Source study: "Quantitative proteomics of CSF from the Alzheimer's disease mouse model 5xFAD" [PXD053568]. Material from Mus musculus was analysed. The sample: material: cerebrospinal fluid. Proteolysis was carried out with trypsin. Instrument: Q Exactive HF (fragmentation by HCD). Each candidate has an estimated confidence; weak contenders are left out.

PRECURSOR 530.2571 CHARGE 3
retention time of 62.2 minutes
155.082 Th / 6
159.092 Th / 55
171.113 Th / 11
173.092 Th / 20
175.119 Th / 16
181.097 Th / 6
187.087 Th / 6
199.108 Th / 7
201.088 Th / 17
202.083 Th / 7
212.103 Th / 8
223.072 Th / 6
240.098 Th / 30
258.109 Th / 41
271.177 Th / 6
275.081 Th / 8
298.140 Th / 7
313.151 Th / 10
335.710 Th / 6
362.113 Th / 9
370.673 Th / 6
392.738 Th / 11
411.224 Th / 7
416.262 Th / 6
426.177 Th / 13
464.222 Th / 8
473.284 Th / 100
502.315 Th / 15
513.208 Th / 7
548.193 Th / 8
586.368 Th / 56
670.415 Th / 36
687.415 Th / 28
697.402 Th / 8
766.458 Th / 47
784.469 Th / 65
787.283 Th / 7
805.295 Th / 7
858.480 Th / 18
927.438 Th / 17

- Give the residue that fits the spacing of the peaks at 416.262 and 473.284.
  A difference of 57.022 is observed; it matches glycine (G), residue mass 57.021.

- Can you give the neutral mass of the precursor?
  Neutral mass: 1587.749 Da; formula: (m/z − 1.00728) × 3.

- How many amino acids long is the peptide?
  Residue count: 13.

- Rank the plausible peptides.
  EQWSNC[Carbamidomethyl]PTIGQIR (0.99)

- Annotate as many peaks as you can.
  imm W (159.092), internal IG (171.113), y1 (175.119), internal PT-H2O (181.097), internal PT (199.108), internal SN (202.083), b2-H2O (240.098), b2 (258.109), y2-NH3 (271.177), internal NC[Carbamidomethyl] (275.081), internal SNC[Carbamidomethyl] (362.113), y7^2 (392.738), y3 (416.262), b3-H2O (426.177), y4 (473.284), b4-H2O (513.208), internal WSNC[Carbamidomethyl] (548.193), y5 (586.368), y6 (687.415), y7-H2O (766.458), y7 (784.469), b6-H2O (787.283), b6 (805.295)

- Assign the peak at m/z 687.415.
  m/z: 687.415 | Ion: y6 | Description: the last 6 residues (TIGQIR), charge 1+